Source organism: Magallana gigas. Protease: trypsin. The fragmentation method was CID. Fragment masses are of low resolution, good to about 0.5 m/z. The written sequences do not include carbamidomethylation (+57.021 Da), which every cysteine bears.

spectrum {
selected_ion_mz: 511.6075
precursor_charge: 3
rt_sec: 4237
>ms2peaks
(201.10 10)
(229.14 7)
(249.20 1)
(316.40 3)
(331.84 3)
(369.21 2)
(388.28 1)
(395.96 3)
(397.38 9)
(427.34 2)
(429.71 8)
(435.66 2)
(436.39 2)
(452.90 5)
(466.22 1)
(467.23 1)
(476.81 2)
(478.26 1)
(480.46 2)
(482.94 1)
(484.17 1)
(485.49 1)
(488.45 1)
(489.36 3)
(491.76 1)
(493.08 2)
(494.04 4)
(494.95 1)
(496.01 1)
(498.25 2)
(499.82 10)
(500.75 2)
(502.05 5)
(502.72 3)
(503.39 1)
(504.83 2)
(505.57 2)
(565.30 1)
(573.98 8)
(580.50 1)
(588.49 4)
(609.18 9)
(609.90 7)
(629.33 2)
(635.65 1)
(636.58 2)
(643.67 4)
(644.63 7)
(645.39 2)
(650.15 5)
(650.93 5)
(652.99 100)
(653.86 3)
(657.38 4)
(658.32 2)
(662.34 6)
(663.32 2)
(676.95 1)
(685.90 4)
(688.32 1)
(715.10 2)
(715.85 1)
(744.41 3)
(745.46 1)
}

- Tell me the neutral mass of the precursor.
  1531.801 Da, where the mass equals 3 times (m/z − 1.00728).

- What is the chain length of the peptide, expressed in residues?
  A total of 13 residues.

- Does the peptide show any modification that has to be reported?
  None to report.

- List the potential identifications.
    DLSAELNKPVQYR - 99%

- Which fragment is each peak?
  201.10	a2
229.14	b2
395.96	y6^2+
436.39	b8^2+
452.90	y7^2+
498.25	b5-18
573.98	y9^2+
609.18	y10^2+
652.99	y11^2+
662.34	y5
663.32	y5 isotope